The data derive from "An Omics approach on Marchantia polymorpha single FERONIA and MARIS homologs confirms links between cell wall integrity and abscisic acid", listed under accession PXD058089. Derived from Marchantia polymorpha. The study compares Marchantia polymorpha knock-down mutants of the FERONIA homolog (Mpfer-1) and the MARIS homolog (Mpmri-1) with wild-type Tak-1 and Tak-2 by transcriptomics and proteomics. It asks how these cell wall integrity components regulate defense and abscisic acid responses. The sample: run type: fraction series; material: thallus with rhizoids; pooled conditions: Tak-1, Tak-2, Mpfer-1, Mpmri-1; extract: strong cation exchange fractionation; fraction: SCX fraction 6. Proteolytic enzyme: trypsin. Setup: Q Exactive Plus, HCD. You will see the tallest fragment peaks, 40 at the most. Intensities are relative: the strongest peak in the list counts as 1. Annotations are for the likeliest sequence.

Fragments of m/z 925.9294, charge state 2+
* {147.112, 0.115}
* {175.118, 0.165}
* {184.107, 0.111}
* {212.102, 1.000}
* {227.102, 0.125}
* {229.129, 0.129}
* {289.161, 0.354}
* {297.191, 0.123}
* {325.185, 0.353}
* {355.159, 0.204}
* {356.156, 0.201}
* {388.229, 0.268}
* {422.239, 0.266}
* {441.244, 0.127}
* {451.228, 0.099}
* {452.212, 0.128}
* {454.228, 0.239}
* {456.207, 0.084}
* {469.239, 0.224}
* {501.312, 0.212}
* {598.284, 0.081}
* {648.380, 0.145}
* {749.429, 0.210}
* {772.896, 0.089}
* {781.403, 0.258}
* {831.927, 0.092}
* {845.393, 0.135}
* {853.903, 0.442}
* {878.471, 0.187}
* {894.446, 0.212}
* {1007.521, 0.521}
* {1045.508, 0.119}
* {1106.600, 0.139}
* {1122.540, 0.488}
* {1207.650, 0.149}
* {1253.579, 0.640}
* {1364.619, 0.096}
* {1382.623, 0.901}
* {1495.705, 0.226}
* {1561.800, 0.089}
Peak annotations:
ion	m/z
y(1) +R	175.118
y(2) +N	289.161
y(3) +V	388.229
y(4) +L	501.312
y(5) +F	648.380
y(6) +T	749.429
y(7) +E	878.471
y(8) +E	1007.521
y(9) +D	1122.540
y(10) +M	1253.579
y(11) +E	1382.623
y(12) +I	1495.705
y(14)++ +PN	853.903
b(4)	356.156
b(5) +I	469.239
b(6) +E	598.284
y(11)-H2O	1364.619
y(14)-NH3++	845.393
b(5)-H2O	451.228
b(5)-NH3	452.212
a(5)	441.244
internal PN-CO	184.107
internal PN	212.102
internal PNI	325.185
internal PNIE	454.228
What it could be: {"GSPNIEMDEETFLVNR": "firm, 99%"}
Mods: none; Precursor error: -4.0 ppm; Cleavages seen: 13 of 15; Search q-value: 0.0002; Precursor neutral mass: 1849.844 Da; Order not shown by the fragments: G1-S2, P3-N4
Likely interfering peptide: TSTPEQTVIC[+57.0215]QAIFQK, charge 2, m/z 925.97; its peaks: y(1) 147.112, y(3) 422.239, y(7) 894.446, y(9) 1106.600, y(10) 1207.650, y(13) 1561.800